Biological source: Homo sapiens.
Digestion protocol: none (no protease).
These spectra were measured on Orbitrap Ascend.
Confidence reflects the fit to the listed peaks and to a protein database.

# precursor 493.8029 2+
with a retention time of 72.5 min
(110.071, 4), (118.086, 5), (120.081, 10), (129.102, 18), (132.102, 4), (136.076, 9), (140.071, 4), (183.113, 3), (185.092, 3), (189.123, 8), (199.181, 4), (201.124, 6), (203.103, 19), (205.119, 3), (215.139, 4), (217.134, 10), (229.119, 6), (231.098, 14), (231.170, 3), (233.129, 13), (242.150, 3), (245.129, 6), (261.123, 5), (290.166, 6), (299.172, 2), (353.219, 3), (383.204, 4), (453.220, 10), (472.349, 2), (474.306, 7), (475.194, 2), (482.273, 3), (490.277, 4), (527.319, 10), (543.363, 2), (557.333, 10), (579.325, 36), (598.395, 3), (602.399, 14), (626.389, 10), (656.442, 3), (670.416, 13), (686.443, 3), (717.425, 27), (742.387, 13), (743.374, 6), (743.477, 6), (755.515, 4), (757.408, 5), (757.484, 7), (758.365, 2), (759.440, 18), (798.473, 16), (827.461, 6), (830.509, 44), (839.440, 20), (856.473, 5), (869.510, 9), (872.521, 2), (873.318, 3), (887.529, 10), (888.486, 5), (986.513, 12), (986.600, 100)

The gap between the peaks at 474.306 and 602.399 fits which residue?
A gap of 128.093 fits lysine (K), residue mass 128.095.

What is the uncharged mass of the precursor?
M = (m/z − 1.00728) × 2 = 985.591 Da.

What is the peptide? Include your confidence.
GVLDKLRSV 99%

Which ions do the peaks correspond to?
* 118.09 = y1+
* 205.12 = y2+
* 474.31 = y4+
* 602.40 = y5+
* 717.43 = y6+
* 830.51 = y7+
* 626.39 = b6+
* 129.10 = a2+
* 598.40 = a6+
* 986.60 = p+

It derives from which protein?
Zinc finger CCCH domain-containing protein 14 (ZC3H14, Q6PJT7), residues 68 to 76.

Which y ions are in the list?
y1, y2, y4, y5, y6 and y7.